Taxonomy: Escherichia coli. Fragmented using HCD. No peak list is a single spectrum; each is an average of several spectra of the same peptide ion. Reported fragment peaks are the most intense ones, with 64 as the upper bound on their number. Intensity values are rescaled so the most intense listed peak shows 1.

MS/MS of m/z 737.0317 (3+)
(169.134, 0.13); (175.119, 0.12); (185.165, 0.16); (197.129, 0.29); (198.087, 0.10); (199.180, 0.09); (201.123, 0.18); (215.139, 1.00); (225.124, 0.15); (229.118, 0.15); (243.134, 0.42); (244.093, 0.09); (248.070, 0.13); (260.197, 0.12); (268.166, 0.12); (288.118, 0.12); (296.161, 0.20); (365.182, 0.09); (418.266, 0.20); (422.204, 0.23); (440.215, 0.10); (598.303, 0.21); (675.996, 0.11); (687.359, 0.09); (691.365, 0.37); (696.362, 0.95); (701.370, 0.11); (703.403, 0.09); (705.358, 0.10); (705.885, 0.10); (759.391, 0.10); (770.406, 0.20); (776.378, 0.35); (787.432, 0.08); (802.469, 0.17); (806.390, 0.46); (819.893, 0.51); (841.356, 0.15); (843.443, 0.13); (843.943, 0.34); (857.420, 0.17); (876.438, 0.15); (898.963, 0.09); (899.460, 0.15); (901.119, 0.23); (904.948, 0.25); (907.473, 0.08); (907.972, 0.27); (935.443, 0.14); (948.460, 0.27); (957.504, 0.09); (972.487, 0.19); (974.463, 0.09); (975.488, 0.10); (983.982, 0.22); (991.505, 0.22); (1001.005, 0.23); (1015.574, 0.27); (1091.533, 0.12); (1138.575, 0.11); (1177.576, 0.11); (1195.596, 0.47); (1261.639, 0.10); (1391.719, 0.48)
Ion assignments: [(260.197, "y2+"), (418.266, "y4+"), (691.365, "y7+"), (991.505, "y9+"), (1138.575, "y10+"), (1195.596, "y11+"), (598.303, "y11++"), (1391.719, "y13+"), (696.362, "y13++"), (776.378, "y14++"), (819.893, "y15++"), (876.438, "y16++"), (904.948, "y17++"), (948.460, "y18++"), (983.982, "y19++"), (243.134, "b2+"), (201.123, "y4-NH3++"), (1177.576, "y11-H2O+"), (687.359, "y13-H2O++"), (225.124, "b2-H2O+"), (296.161, "b3-H2O+"), (440.215, "b5-H2O+"), (215.139, "a2+"), (169.134, "internal-PV-CO"), (197.129, "internal-PV"), (248.070, "internal-SC[Carbamidomethyl]"), (701.370, "internal-PVGFK[Carboxymethyl]N")]
Possible identities:
#1 ELASGLSC[Carbamidomethyl]PVGFK[Carboxymethyl]NGTDGTIK	near certain
Calculated mass: 2208.0732 Da
Bond coverage: 13 of 20
Species: Escherichia coli
Residues whose order the peaks leave open: E1-L2, P9-V10, K13-N14, G15-D17, G18-T19, I20-K21